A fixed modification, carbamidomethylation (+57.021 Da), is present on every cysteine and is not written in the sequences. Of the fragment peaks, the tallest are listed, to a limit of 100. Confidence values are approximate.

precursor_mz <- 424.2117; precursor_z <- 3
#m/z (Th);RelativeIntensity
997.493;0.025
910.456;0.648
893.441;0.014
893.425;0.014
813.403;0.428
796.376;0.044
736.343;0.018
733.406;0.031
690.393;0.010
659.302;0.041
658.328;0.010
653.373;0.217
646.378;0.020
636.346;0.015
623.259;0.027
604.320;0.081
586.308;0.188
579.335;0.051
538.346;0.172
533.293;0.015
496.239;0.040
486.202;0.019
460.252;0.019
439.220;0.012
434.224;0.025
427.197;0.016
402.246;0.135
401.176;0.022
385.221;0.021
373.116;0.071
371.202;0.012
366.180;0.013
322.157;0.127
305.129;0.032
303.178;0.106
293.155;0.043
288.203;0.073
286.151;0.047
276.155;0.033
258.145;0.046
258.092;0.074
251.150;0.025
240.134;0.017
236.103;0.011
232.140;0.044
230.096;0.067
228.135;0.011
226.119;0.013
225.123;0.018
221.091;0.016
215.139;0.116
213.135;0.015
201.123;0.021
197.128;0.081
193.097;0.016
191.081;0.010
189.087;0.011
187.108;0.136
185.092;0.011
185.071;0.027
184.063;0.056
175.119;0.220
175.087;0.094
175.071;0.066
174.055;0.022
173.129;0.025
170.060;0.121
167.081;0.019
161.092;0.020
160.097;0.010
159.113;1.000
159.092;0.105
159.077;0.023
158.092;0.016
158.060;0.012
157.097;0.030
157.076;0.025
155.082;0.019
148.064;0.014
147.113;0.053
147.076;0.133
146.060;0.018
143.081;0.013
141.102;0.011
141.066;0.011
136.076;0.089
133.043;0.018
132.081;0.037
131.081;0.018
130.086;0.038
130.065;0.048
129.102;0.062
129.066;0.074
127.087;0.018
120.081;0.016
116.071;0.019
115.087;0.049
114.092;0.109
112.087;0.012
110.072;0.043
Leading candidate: SVSSPCDLHLR, probability 0.99
Modifications: only the fixed ones; Chemical formula: C52H87N17O18S; Theoretical neutral mass: 1269.6136 Da; Precursor error: -0.2 ppm; Intensity explained: 56%; Bond coverage: 9 of 10; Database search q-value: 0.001
Annotation:
159.113  a2
910.456  y7
813.403  y6
175.119  y1
653.373  y5
538.346  y4
187.108  b2
147.076  int(SS-CO)
258.092  int(PC)
288.203  y2
373.116  int(PCD)
230.096  int(PC-CO)
175.071  int(SS)
796.376  y6-NH3
110.072  H immonium
157.097  int(SP-CO)
623.259  int(PCDLH)
251.150  int(LH)
997.493  y8
167.081  int(SP-H2O)
486.202  int(PCDL)
736.343  int(PCDLHL)
133.043  C(cam) immonium
158.092  y1-NH3
213.135  y3 2+
636.346  y5-NH3
893.425  y7-NH3
366.180  int(DLH)
112.087  R-NH3 immonium
185.092  int(SP)

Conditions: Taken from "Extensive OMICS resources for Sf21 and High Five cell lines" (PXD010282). The study covers Spodoptera frugiperda and Trichoplusia ni. Recorded for this sample: strain: Sf21; material: cells; extract: tryptic peptides, high pH reversed-phase prefractionated; method: MaxQuant Andromeda peak list, HCD FTMS. Peptides were generated by digestion with trypsin. Processing: isotope clusters collapsed and converted to charge 1; other peaks left as measured.